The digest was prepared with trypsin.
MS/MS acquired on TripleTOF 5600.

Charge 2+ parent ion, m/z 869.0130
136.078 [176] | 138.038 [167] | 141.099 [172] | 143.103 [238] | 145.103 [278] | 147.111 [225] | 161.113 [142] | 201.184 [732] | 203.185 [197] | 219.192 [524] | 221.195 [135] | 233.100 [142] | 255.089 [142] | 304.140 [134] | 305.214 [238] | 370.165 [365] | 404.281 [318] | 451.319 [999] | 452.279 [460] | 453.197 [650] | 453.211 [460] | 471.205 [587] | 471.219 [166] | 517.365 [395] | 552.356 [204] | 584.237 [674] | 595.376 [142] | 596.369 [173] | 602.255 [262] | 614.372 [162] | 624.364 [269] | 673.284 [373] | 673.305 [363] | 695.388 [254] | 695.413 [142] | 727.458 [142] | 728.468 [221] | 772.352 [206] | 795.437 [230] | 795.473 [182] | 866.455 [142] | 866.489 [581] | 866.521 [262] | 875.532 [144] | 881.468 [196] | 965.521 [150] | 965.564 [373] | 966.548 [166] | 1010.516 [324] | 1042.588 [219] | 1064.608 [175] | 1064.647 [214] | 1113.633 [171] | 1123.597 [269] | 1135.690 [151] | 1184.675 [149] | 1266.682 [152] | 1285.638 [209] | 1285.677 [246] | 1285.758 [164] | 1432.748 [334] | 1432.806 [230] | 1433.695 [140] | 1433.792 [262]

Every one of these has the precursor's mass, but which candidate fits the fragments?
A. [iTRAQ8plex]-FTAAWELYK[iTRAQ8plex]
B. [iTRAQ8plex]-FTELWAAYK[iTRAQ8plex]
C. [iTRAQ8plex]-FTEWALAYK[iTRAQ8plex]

Option A.

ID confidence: 0.99
Fragment matches:
451.319 → y1 +K[iTRAQ8plex]
614.372 → y2 +Y
727.458 → y3 +L
1042.588 → y5 +WE
1113.633 → y6 +A
1184.675 → y7 +A
452.279 → b1 +[iTRAQ8plex]-F
624.364 → b3 +TA
695.413 → b4 +A
881.468 → b5 +W
1010.516 → b6 +E
1123.597 → b7 +L
596.369 → a3
136.078 → imm Y
305.214 → whole tag